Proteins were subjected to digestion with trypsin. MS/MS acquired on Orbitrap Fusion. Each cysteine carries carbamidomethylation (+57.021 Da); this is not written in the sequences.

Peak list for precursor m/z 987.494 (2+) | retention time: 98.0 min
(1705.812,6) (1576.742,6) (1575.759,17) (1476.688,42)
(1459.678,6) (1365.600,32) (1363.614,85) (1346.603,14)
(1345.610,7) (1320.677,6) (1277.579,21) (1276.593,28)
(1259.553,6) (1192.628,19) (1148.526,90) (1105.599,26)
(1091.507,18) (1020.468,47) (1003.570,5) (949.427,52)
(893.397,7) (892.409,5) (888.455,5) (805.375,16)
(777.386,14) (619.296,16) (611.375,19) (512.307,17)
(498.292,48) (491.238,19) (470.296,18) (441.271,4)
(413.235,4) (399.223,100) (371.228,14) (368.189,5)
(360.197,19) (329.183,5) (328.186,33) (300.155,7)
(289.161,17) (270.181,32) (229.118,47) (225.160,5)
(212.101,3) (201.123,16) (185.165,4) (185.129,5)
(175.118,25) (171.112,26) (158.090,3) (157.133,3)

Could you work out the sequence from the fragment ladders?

Precursor: m/z 987.494; charge: 2+; neutral mass: 1972.973 Da.

The y series is read from the C-terminus and starts from water plus a proton (19.018):
y1 175.118: +156.100 = R
y2 289.161: +114.043 = N
y3 360.197: +71.036 = A
y4 491.238: +131.041 = M
y5 619.296: +128.058 = Q
y6 805.375: +186.079 = W
y7 892.409: +87.034 = S
y8 949.427: +57.018 = G
y9 1020.468: +71.041 = A
y10 1091.507: +71.039 = A
y11 1148.526: +57.019 = G
y12 1276.593: +128.067 = Q
y13 1363.614: +87.021 = S
y14 1476.688: +113.074 = L/I
y15 1575.759: +99.071 = V
Subtracting the last y ion from MH+: 398.22 = an unresolved gap

b series read N-terminus first; origin at a proton (1.007):
b2 171.112: +170.105 = a gap that may be A + V, or G + L/I (this step gives no order)
b3 270.181: +99.069 = V
b4 399.223: +129.042 = E
b5 498.292: +99.069 = V
b6 611.375: +113.083 = L/I

Putting the steps together: [gap 170.105]VEVLSQGAAGSWQMANR. This is not a full sequence. L = Leu or Ile.

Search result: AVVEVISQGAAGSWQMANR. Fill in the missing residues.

170.105 = AV (calculated 170.106)
Its calculated mass is 1972.979 Da, and the precursor gives 1972.973.

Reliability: very high
Peak assignments:
399.223  b4
1148.526  y11
1363.614  y13
949.427  y8
498.292  b5
1020.468  y9
229.118  internal VE
1476.688  y14
328.186  internal VVE
270.181  b3
1276.593  y12
171.112  b2
175.118  y1
611.375  b6
360.197  y3
491.238  y4
1091.507  y10
470.296  a5
289.161  y2
1575.759  y15
619.296  y5
201.123  internal IS
805.375  y6
371.228  a4
1345.610  y13-H2O
1459.678  y14-NH3
1259.553  y12-NH3
892.409  y7
329.183  internal ISQ
441.271  internal VEVI
158.090  y1-NH3